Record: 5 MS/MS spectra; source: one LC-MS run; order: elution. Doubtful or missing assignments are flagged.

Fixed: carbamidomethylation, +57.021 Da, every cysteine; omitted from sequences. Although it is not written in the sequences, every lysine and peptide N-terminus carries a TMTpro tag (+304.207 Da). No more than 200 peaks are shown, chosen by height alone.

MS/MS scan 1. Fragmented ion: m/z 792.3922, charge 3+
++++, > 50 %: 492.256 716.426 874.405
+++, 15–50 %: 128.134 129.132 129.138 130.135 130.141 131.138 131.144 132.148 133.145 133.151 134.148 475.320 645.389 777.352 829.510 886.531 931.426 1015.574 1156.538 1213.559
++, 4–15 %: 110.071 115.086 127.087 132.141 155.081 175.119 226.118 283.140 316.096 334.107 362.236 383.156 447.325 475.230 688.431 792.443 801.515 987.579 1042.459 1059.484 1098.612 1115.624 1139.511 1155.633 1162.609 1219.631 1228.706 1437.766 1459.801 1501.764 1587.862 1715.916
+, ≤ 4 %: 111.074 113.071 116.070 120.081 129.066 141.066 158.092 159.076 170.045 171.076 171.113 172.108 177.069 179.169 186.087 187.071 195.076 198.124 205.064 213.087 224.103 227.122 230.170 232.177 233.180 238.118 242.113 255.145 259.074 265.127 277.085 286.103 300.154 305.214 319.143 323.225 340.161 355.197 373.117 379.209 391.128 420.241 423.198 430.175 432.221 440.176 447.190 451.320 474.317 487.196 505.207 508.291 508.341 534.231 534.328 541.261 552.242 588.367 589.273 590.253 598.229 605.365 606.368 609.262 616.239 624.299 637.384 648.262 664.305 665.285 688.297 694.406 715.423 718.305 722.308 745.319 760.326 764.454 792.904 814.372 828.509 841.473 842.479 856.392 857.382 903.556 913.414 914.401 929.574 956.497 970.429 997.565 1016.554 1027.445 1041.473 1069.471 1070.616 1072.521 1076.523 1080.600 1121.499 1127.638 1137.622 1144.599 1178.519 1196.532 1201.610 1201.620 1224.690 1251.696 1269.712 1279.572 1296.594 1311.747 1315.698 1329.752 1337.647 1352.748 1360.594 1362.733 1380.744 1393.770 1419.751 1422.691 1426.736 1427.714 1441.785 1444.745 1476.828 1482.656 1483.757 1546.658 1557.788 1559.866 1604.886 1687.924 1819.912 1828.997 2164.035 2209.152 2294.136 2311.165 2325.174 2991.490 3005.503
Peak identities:
492.256  y4
874.405  y8
716.426  b5
931.426  y9
829.510  b6
475.320  b2
777.352  y7
1015.574  b8
129.138  reporter
130.135  reporter
129.132  reporter
128.134  reporter
1213.559  y12
645.389  b4
886.531  b7
130.141  reporter
133.151  reporter
133.145  reporter
1156.538  y11
134.148  reporter
131.138  reporter
132.148  reporter
131.144  reporter
132.141  reporter
688.431  a5
1162.609  b9
1042.459  y10-NH3
383.156  int(PP[+15.9949]GD)
1219.631  b10
226.118  int(PQ)
362.236  b1
283.140  int(GPQ)
175.119  y1
475.230  y4-NH3
447.325  a2
127.087  int(GP-CO)
1155.633  b10-CH4SO
1501.764  b13
334.107  int(GEM[+15.9949])
1059.484  y10
1098.612  b9-CH4SO
1437.766  b13-CH4SO
1139.511  y11-NH3
155.081  int(GP)
987.579  a8
801.515  a6
316.096  int(GEM[+15.9949]-H2O)
1380.744  b12-CH4SO
857.382  y8-NH3
187.071  int(GE)
664.305  y6
340.161  int(GPQG)
205.064  int(M[+15.9949]G)
430.175  int(M[+15.9949]GPQ)
391.128  int(GEM[+15.9949]G)
914.401  y9-NH3
1296.594  y13-CH4SO
305.214  cleaved tag
277.085  int(EM[+15.9949])
1482.656  y15-CH4SO
541.261  int(P[+15.9949]GALGE)
286.103  int(P[+15.9949]GD)
171.076  int(P[+15.9949]G)
588.367  b3
300.154  int(LGE)
198.124  int(PQ-CO)
447.190  int(LGEM[+15.9949])
177.069  int(M[+15.9949]G-CO)
120.081  imm(F)
1041.473  y10-H2O
242.113  int(P[+15.9949]GA)
1196.532  y12-NH3
856.392  y8-H2O
1144.599  b9-H2O
379.209  y3
1360.594  y13
259.074  int(EM[+15.9949]-H2O)
171.113  int(LG)
745.319  y14²⁺
1819.912  b17-CH4SO
1427.714  b12-NH3
1444.745  b12
355.197  int(LP[+15.9949]GA)
590.253  y5-NH3
760.326  y7-NH3
158.092  y1-NH3
1201.620  b10-H2O
589.273  y5-H2O
129.066  int(GA)
1483.757  b13-H2O
1426.736  b12-H2O
997.565  b8-H2O
186.087  int(QG)
913.414  y9-H2O
227.122  int(PQ) isotope
238.118  y4-NH3²⁺
1546.658  y15
159.076  int(GE-CO)
Peptide call: GLP[+15.9949]GALGEM[+15.9949]GPQGPP[+15.9949]GDP[+15.9949]GFR [0.75]
Neutral mass: 2374.155 Da

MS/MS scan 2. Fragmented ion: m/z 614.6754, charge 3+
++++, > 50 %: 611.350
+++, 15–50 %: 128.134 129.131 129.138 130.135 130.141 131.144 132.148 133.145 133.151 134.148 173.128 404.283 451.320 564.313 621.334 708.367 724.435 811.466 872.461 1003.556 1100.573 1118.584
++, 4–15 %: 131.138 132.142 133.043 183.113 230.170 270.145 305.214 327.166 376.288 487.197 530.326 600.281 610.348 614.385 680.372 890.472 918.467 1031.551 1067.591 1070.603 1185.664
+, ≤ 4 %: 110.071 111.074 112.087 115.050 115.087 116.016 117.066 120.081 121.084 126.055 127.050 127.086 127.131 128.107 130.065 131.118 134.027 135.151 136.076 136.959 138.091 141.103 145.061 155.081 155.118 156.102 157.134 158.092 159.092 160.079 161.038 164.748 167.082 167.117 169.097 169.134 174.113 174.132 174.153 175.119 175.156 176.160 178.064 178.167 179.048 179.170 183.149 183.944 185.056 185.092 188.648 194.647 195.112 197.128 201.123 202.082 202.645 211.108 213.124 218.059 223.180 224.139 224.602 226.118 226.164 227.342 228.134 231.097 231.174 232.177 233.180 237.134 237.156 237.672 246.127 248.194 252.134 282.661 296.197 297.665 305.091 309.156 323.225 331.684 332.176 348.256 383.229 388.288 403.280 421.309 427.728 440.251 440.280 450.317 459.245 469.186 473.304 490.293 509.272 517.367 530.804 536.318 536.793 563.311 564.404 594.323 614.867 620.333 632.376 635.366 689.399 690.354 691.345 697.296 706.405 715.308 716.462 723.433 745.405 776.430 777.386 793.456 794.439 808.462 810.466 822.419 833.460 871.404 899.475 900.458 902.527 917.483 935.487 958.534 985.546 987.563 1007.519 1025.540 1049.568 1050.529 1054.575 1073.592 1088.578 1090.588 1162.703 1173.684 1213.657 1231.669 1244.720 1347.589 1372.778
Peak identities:
611.350  y2
404.283  b1
451.320  y1
1100.573  b8-H2O
128.134  reporter
811.466  y4
130.141  reporter
621.334  b3
131.144  reporter
129.131  reporter
133.151  reporter
129.138  reporter
132.148  reporter
130.135  reporter
134.148  reporter
564.313  b2
133.145  reporter
1003.556  a7
724.435  y3
1118.584  b8
708.367  b4
173.128  int(LS-CO)
1031.551  b7
132.142  reporter
131.138  reporter
133.043  imm(C(cam))
305.214  cleaved tag
918.467  b6
680.372  a4
376.288  a1
890.472  a6
183.113  int(N[-17.0265]L-CO)
1090.588  a8
297.665  y2-NH3²⁺
145.061  int(GS)
201.123  int(LS)
536.318  a2
117.066  int(GS-CO)
305.091  int(CGS)
218.059  int(CG)
594.323  y2-NH3
226.164  y1²⁺
793.456  y4-H2O
690.354  b4-H2O
127.050  int(GS-H2O)
1213.657  b9-H2O
900.458  b6-H2O
211.108  int(N[-17.0265]L)
127.131  reporter
174.132  int(LS-CO) isotope
1231.669  b9
135.151  reporter
794.439  y4-NH3
185.056  int(SN[-17.0265])
Peptide call: VCGSN[-17.0265]LLSICK [0.75]
Neutral mass: 1841.004 Da

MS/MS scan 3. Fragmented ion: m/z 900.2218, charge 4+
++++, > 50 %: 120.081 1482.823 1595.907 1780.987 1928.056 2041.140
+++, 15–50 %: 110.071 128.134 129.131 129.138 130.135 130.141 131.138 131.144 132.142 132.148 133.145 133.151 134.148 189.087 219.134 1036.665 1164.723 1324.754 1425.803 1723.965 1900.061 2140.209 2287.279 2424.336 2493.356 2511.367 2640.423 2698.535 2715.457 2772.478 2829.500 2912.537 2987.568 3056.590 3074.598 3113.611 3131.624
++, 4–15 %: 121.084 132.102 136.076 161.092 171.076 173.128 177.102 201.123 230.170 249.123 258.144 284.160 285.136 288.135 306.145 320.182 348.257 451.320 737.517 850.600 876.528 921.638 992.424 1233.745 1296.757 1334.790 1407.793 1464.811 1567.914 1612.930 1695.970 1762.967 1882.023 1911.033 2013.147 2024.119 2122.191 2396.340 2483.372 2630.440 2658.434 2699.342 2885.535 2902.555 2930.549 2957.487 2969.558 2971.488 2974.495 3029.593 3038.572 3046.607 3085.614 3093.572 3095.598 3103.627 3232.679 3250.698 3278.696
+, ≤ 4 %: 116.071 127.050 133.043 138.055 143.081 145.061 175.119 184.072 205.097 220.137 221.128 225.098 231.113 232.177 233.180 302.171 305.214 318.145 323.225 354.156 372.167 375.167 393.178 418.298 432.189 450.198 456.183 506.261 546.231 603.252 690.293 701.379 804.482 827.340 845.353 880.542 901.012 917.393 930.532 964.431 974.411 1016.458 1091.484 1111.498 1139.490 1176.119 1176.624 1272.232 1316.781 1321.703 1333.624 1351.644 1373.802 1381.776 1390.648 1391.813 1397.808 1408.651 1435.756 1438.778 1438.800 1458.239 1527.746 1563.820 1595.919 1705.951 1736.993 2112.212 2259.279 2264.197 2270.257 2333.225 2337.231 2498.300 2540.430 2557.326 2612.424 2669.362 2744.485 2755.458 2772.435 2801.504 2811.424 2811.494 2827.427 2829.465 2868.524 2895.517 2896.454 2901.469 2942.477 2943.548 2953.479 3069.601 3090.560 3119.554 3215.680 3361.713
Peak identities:
120.081  imm(F)
1780.987  b11
1482.823  b8
1928.056  b12
1595.907  b9
2041.140  b13
1723.965  b10
1036.665  b4
2140.209  b14
3131.624  b25
3113.611  b25-H2O
129.138  reporter
2511.367  b17
134.148  reporter
133.145  reporter
219.134  y2
128.134  reporter
133.151  reporter
131.144  reporter
130.141  reporter
131.138  reporter
1900.061  a12
2829.500  b21
132.148  reporter
1324.754  b6
132.142  reporter
1425.803  b7
110.071  imm(H)
129.131  reporter
1164.723  b5
3056.590  b24-H2O
2424.336  b16
2493.356  b17-H2O
130.135  reporter
2287.279  b15
3074.598  b24
189.087  int(TS)
2912.537  b22-H2O
2715.457  b19
2987.568  b23
2772.478  b20
2640.423  b18-H2O
1567.914  a9
1464.811  b8-H2O
2930.549  b22
3250.698  a26
2969.558  b23-H2O
161.092  int(TS-CO)
921.638  b3
3046.607  a24
171.076  int(TS-H2O)
320.182  y3
3103.627  a25
177.102  int(GF-CO)
121.084  imm(F) isotope
737.517  b1
2483.372  a17
1762.967  b11-H2O
2658.434  b18
2902.555  a22
1296.757  a6
850.600  b2
1695.970  a10
2396.340  a16
1407.793  b7-H2O
1911.033  b12-NH3
2024.119  b13-NH3
2013.147  a13
3278.696  b26
201.123  y2-H2O
288.135  int(GFT-H2O)
285.136  int(FH)
2122.191  b14-H2O
306.145  int(GFT)
2630.440  a18
249.123  int(FT)
2112.212  a14
1705.951  b10-H2O
1397.808  a7
231.113  int(FT-H2O)
305.214  cleaved tag
302.171  y3-H2O
220.137  y2 isotope
372.167  int(FHS)
3361.713  b27-H2O
2259.279  a15
221.128  int(FT-CO)
2801.504  a21
205.097  int(GF)
2755.458  b20-NH3
145.061  int(GS)
2270.257  b15-NH3
432.189  int(CTGL)
2744.485  a20
393.178  int(SGFT)
225.098  int(HS)
506.261  y5-H2O
354.156  int(FHS-H2O)
127.050  int(GS-H2O)
2811.494  b21-H2O
133.043  imm(C(cam))
Peptide call: KLADQCTGLQGFLVFHSFGGGTGSGFTSL [0.99]
Modified residues: only the fixed ones
Calculated mass: 3596.8583 Da
Error: -0.1 ppm
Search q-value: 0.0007
Neutral mass: 3596.858 Da
Termini: one end was not made by the enzyme

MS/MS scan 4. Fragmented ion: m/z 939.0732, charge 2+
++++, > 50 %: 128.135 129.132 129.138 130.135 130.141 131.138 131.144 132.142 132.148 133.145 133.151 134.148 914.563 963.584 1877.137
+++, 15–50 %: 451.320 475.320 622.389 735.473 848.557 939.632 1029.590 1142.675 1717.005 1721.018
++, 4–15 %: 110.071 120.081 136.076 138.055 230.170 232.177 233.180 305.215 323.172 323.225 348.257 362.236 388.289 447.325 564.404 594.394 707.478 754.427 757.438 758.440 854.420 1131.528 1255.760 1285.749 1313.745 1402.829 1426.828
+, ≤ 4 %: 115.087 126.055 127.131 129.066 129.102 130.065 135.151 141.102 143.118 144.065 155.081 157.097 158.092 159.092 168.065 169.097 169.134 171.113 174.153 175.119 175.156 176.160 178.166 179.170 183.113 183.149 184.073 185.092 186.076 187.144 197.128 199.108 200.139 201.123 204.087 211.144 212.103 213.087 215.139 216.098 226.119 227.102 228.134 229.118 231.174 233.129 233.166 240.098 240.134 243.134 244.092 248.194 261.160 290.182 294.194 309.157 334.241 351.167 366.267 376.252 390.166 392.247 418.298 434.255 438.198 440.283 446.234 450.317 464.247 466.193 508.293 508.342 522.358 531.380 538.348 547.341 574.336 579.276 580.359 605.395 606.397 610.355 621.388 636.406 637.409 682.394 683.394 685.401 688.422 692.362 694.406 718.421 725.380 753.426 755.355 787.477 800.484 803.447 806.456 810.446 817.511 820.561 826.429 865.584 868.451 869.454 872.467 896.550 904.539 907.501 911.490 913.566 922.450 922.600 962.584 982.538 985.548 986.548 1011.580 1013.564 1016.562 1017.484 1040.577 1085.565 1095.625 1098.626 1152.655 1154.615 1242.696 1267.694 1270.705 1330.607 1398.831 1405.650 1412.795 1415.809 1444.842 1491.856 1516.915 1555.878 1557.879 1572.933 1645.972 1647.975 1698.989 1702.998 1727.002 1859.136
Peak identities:
914.563  y6
131.138  reporter
963.584  b6
132.142  reporter
128.135  reporter
134.148  reporter
129.138  reporter
129.132  reporter
132.148  reporter
130.141  reporter
133.145  reporter
130.135  reporter
1877.137  prec
131.144  reporter
133.151  reporter
622.389  b3
451.320  y1
735.473  b4
1029.590  y7
848.557  b5
475.320  b2
1142.675  y8
362.236  b1
564.404  y2
305.215  cleaved tag
707.478  a4
594.394  a3
1255.760  y9
447.325  a2
1313.745  b10
1426.828  b11
1402.829  y10
120.081  imm(F)
1285.749  a10
351.167  int(PN[-17.0265]GV)
817.511  y5
820.561  a5
1011.580  y7-H2O
261.160  int(LF)
201.123  int(ID-CO)
800.484  y5-NH3
135.151  reporter
1398.831  a11
233.166  int(LF-CO)
129.102  int(GV-CO)
213.087  int(DP)
334.241  a1
127.131  reporter
157.097  int(GV)
229.118  int(ID)
185.092  int(DP-CO)
Peptide call: GLFIIDPN[-17.0265]GVIK [0.70]
Neutral mass: 1876.132 Da

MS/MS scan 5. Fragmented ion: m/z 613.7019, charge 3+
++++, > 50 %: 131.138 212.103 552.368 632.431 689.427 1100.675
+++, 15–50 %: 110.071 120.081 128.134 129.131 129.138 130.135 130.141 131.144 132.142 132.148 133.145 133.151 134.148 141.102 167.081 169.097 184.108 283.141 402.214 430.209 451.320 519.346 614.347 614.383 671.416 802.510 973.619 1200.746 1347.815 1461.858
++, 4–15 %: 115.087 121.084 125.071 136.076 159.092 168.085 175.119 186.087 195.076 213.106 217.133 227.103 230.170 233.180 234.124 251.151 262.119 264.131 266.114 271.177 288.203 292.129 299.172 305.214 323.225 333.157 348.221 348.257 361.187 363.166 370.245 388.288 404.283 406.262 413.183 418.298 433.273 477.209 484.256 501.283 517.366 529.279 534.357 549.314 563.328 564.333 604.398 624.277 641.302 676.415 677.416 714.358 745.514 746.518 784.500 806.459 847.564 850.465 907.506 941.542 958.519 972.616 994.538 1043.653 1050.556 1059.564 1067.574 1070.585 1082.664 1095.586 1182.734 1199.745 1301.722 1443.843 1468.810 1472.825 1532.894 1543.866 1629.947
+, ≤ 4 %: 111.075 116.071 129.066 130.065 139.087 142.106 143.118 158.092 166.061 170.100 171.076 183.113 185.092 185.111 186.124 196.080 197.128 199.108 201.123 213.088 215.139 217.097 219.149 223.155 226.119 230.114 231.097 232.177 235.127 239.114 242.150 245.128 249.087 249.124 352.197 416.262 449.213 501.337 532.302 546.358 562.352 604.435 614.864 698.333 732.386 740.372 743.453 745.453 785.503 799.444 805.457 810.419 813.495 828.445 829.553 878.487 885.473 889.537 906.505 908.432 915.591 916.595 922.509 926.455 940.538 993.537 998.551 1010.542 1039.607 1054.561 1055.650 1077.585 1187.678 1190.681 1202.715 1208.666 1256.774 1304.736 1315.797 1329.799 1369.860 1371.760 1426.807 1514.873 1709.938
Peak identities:
632.431  b3
131.138  reporter
132.148  reporter
129.131  reporter
130.135  reporter
134.148  reporter
128.134  reporter
132.142  reporter
133.145  reporter
129.138  reporter
130.141  reporter
120.081  imm(F)
133.151  reporter
131.144  reporter
519.346  b2
305.214  cleaved tag
406.262  b1
175.119  y1
271.177  y2-NH3
745.514  b4
676.415  y5
563.328  y4
121.084  imm(F) isotope
288.203  y2
916.595  b6-H2O isotope
915.591  b6-H2O
416.262  y3
805.457  y6
501.337  b2-H2O
604.435  a3
906.505  y7
993.537  y8
158.092  y1-NH3
Peptide call: TILLTSTELFQLR [0.85]
Modified residues: only the fixed ones
Calculated mass: 1838.0838 Da
Error: +0.0 ppm
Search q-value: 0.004
Neutral mass: 1838.084 Da
Termini: one end was not made by the enzyme

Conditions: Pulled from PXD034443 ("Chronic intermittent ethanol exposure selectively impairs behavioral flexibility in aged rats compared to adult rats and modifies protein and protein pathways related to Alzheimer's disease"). The sample under study is from Rattus norvegicus. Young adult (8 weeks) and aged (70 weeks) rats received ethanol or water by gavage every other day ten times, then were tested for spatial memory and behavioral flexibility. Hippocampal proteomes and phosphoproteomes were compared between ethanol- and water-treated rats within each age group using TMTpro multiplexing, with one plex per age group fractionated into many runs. The sample: material: hippocampus; time: aged (70 weeks old at start); tmt mix: ethanol gavage and water gavage rats; fraction: 20. The enzyme used for digestion was trypsin. Acquisition instrument: Q Exactive HF.